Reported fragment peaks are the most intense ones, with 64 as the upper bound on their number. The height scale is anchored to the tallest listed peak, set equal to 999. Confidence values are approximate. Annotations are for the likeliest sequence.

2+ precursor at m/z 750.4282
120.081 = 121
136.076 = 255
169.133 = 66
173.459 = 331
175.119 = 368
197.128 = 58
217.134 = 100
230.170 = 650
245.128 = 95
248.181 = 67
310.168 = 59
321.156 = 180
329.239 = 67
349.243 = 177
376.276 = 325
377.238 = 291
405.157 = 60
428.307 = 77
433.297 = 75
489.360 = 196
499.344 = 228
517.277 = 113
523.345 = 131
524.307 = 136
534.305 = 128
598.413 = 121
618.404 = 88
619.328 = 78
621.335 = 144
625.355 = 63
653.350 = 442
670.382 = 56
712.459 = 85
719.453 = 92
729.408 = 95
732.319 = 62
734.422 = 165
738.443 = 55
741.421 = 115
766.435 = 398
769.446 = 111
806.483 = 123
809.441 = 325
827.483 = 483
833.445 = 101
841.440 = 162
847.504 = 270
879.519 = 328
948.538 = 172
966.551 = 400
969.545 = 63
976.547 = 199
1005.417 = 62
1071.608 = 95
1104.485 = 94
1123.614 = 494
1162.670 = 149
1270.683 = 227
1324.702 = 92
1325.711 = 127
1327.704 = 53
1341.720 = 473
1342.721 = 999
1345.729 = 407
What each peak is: 175.12 = y1, 534.31 = y4, 621.34 = y5, 734.42 = y6, 847.50 = y7, 976.55 = y8, 1123.61 = y9, 377.24 = b1, 524.31 = b2, 653.35 = b3, 766.44 = b4, 879.52 = b5, 966.55 = b6, 1162.67 = b8, 321.16 = y2-NH3, 517.28 = y4-NH3, 948.54 = b6-H2O, 349.24 = a1, 625.36 = a3, 738.44 = a4, 741.42 = p-H2O++, 169.13 = internal PV-CO, 197.13 = internal PV, 120.08 = imm. F, 136.08 = imm. Y, 230.17 = intact tag
Candidates: {"[+229.1629]-FFEILSPVYR": "99%"}
Formula: C71[13C]4H111N14[15N]O17
Precursor error: +2.1 ppm
Share of listed intensity explained: 48%
Bond coverage: 8 of 9
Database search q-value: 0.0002
Species: Homo sapiens
Precursor neutral mass: 1498.842 Da
Residues the ladder does not order: P7-V8

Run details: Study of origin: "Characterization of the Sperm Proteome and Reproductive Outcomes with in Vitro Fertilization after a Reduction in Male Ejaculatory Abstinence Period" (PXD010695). Species of origin: Homo sapiens. The sample: material: sperm from semen; clinical group: normal. The proteins underwent trypsin digestion. Fragmentation by HCD; spectra measured on Orbitrap Fusion.